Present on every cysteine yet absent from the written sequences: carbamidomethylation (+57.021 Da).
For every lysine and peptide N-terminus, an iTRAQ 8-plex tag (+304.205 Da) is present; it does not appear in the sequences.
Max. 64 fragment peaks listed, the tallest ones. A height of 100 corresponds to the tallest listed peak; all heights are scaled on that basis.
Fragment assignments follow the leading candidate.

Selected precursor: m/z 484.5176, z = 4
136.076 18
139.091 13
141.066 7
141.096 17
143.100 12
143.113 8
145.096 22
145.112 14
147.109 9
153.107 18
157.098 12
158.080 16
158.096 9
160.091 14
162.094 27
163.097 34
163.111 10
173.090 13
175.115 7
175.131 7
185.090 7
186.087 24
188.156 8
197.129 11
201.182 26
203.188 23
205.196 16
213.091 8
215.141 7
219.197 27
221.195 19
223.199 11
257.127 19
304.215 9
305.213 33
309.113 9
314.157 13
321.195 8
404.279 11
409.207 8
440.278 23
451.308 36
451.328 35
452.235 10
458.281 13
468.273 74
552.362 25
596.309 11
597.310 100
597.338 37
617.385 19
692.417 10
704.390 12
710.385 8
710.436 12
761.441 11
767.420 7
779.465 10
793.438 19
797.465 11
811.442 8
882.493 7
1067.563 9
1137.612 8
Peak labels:
451.308,y1
552.362,y2
710.436,y4
797.465,y5
468.273,b1
597.310,b2
811.442,b4
882.493,b5
1067.563,b7
692.417,y4-H2O
779.465,y5-H2O
793.438,b4-H2O
440.278,a1
136.076,imm(Y)
305.213,intact tag
Call: YEITAANASGTTK (confidence 99%)
Elemental formula: C70[13C]14H139N21[15N]2O28
Precursor error: -8.1 ppm
Cleavages seen: 9 of 12

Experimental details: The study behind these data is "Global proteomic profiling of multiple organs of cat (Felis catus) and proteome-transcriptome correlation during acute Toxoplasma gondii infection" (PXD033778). The sample material stems from Felis catus. Experimental condition: time: 7 days post-infection. Enzyme used for proteolysis: trypsin. Run on TripleTOF 5600.